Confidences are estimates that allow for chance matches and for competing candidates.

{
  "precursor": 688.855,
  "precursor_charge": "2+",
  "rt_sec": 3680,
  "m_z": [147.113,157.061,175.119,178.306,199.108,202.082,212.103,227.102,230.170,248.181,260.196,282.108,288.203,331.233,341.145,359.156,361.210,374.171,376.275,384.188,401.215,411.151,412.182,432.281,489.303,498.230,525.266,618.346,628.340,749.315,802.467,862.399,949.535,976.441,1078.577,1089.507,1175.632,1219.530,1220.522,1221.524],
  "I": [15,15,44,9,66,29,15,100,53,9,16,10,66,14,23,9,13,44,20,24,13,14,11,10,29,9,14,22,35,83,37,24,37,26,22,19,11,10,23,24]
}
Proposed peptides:
  [+229.1629]-MVNDGVEDLR (0.55)
Peaks accounted for: y1 at 175.119; cleaved tag at 230.170; y2 at 288.203; b1 at 361.210; a2 at 432.281; b8 at 1089.507

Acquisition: Sampled organism(s): Mus musculus. The protease used was trypsin. Acquisition: HCD on Orbitrap Fusion Lumos.